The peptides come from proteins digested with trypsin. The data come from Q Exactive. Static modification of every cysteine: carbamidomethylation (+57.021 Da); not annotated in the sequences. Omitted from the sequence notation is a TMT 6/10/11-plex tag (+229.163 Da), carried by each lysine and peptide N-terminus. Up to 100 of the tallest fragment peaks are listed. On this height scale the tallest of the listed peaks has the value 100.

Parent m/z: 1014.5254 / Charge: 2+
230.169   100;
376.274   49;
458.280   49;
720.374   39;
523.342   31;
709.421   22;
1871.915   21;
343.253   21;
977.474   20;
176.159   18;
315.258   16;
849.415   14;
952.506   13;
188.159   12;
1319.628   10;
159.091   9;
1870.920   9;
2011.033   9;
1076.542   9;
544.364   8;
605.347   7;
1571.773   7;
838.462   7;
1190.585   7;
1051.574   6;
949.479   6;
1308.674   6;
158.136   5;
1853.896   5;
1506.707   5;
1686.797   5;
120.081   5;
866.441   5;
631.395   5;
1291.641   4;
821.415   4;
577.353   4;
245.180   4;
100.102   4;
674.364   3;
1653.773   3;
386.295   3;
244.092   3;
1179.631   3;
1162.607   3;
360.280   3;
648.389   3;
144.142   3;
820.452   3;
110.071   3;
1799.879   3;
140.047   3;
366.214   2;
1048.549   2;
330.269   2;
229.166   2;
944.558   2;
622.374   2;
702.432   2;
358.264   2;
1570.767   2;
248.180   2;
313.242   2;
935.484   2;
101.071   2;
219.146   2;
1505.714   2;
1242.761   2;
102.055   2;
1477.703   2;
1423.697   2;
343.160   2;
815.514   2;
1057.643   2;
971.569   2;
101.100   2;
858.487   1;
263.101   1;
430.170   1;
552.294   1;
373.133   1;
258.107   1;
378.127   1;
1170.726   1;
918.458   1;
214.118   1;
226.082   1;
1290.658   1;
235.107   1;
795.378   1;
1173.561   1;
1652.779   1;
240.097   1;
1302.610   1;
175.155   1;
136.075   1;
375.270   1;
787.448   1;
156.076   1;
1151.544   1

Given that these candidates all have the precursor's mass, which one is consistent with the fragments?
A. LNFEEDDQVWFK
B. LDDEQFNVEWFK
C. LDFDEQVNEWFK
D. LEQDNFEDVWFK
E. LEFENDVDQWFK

Final answer: C, LDFDEQVNEWFK. Series b and y, matched ions: 10 for A, 13 for B, 21 for C, 7 for D and 11 for E.

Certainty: 0.99
Peak labels: 101.071: Imm-Q | 102.055: Imm-E | 120.081: Imm-F | 159.091: Imm-W | 214.118: int(VN) | 226.082: int(NE-18) | 230.169: cleaved tag | 235.107: int(DF-28) | 240.097: int(EQ-18) | 244.092: int(NE) | 258.107: int(EQ) | 263.101: int(DF) | 315.258: a1 | 343.160: int(VNE) | 343.253: b1 | 358.264: y1-18 | 373.133: int(DEQ) | 376.274: y1 | 378.127: int(DFD) | 430.170: int(NEW) | 458.280: b2 | 523.342: y2 | 577.353: a3 | 605.347: b3 | 709.421: y3 | 720.374: b4 | 820.452: y4-18 | 838.462: y4 | 849.415: b5 | 935.484: y5-17 | 949.479: a6 | 952.506: y5 | 977.474: b6 | 1048.549: a7 | 1051.574: y6 | 1076.542: b7 | 1162.607: y7-17 | 1173.561: b8-17 | 1179.631: y7 | 1190.585: b8 | 1290.658: y8-18 | 1291.641: y8-17 | 1302.610: b9-17 | 1308.674: y8 | 1319.628: b9 | 1423.697: y9 | 1477.703: a10 | 1505.714: b10 | 1570.767: y10 | 1652.779: b11